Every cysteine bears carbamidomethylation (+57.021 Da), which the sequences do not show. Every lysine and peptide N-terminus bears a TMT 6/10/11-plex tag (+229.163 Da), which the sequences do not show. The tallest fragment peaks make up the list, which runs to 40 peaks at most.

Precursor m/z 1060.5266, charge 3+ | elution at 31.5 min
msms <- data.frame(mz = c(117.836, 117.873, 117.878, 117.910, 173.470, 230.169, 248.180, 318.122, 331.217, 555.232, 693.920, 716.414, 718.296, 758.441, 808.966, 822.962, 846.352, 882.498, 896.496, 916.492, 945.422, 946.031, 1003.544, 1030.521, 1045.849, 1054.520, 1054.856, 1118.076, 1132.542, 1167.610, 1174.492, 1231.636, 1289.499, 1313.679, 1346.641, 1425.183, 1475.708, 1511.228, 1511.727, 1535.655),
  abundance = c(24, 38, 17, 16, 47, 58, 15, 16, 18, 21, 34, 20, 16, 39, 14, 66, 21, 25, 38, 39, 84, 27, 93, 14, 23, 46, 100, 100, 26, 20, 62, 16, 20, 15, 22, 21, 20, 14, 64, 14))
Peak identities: 230.169 -> cleaved tag, 318.122 -> y2-NH3, 331.217 -> b1, 555.232 -> y4, 693.920 -> b10^2+, 716.414 -> b6, 718.296 -> y5, 758.441 -> b11^2+, 822.962 -> b12^2+, 846.352 -> y6, 896.496 -> b13^2+, 916.492 -> b8, 945.422 -> y7, 946.031 -> b14^2+, 1003.544 -> b15^2+, 1054.520 -> precursor-H2O^3+, 1054.856 -> precursor-NH3^3+, 1118.076 -> b17^2+, 1132.542 -> y16^2+, 1167.610 -> b18^2+, 1174.492 -> y9, 1231.636 -> b19^2+, 1425.183 -> y23^2+, 1535.655 -> y12
ID: TGTGGLAELKEEFVDNDVQYGYCR (99%)
Modifications: only the fixed ones
Monoisotopic mass: 3178.5647 Da
Share of listed intensity explained: 72%
Cleavages seen: 13 of 23
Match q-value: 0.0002
Source protein: Putative actin binding protein (CTHT_0010480, G0S0L9)
Order taken from the database: G2-L6, A7-E8, L9-K10, N16-D17, G21-R24

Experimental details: The sample comes from Thermochaetoides thermophila. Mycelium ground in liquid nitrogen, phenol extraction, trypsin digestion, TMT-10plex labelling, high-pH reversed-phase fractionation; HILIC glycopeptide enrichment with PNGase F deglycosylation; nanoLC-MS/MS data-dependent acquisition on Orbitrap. Recorded for this sample: strain: CGMCC 3.17990; material: mycelium; medium: CCM medium; time: 3 days growth; temperature: 30, 50 and 55 °C mixed in one TMT set; fraction: 14. Proteolysis was carried out with trypsin. Instrument used: Q Exactive Plus. Fragmentation used: HCD.